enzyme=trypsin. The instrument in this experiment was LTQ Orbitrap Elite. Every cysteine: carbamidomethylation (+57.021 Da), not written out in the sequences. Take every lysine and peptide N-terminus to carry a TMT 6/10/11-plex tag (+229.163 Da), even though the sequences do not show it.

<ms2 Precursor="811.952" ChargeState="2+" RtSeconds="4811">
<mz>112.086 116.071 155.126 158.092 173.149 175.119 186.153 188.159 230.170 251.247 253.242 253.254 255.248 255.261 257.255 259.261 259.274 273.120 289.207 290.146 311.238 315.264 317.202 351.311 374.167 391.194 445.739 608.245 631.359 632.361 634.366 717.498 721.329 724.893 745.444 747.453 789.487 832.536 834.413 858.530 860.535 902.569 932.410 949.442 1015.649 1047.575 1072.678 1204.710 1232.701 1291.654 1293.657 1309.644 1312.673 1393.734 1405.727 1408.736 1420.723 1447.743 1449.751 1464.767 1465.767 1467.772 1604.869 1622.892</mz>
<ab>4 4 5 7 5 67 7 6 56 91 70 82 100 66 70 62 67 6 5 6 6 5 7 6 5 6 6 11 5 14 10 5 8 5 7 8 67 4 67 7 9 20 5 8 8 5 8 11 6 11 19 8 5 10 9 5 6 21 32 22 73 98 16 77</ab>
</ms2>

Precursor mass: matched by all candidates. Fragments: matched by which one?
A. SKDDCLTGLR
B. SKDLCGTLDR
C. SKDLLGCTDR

C.

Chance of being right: 0.99
Interpreted peaks: 112.086 imm R-NH3, 158.092 y1-NH3+, 175.119 y1+, 230.170 intact tag, 273.120 y2-NH3+, 289.207 a1+, 290.146 y2+, 317.202 b1+, 374.167 y3-NH3+, 391.194 y3+, 608.245 y5+, 721.329 y6+, 724.893 b9++, 789.487 b3+, 834.413 y7+, 902.569 b4+, 932.410 y8-NH3+, 949.442 y8+, 1015.649 b5+, 1072.678 b6+, 1204.710 a7+, 1232.701 b7+, 1622.892 prec+